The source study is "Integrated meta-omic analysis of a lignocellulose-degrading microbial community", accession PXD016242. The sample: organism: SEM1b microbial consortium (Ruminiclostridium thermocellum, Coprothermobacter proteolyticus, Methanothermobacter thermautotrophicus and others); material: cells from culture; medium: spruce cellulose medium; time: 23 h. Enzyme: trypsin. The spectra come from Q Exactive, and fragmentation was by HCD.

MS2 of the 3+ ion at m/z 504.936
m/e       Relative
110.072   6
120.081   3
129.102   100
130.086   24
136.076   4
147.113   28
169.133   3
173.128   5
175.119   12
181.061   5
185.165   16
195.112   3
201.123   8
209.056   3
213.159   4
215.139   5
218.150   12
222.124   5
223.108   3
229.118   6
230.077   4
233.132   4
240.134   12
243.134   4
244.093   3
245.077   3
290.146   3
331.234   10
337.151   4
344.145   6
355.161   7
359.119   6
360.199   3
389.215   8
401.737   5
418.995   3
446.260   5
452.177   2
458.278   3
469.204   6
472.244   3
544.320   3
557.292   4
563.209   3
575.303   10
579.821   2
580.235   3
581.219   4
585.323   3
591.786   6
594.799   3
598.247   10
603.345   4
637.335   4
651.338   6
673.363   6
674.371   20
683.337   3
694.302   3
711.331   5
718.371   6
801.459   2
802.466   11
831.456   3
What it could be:
- (-17.03)-QKDNEIKVEDLAK [99%]
Mods: cyclisation to pyroglutamate on the N-terminus; Chemical formula: C65H109N17O24; Calculated monoisotopic mass: 1511.7831 Da; Protein: Alanine racemase (Cthe_2697, A3DIW7); Protein positions: 344-356; Taxon: Acetivibrio thermocellus; Neutral mass: 1511.786 Da; Residues the ladder does not order: Q1-K2
Peak annotations: 147.113 y1, 218.150 y2, 331.234 y3, 446.260 y4, 575.303 y5, 674.371 y6, 802.466 y7, 401.737 y7++, 458.278 y8++, 579.821 y10++, 637.335 y11++, 240.134 b2, 355.161 b3, 469.204 b4, 598.247 b5, 711.331 b6, 591.786 b10++, 129.102 y1-H2O, 130.086 y1-NH3, 201.123 y2-NH3, 557.292 y5-H2O, 222.124 b2-H2O, 223.108 b2-NH3, 337.151 b3-H2O, 452.177 b4-NH3, 580.235 b5-H2O, 581.219 b5-NH3, 694.302 b6-NH3, 683.337 a6, 215.139 int. EI-CO, 229.118 int. VE, 230.077 int. DN, 243.134 int. EI, 244.093 int. NE, 245.077 int. ED, 344.145 int. VED, 359.119 int. DNE
Probably co-isolated: VIIEEEKEALANR, 3+, precursor 505.28. Ions: 175.119 y1, 213.159 b2, 360.199 y3, 544.320 y5, 673.363 y6, 801.459 y7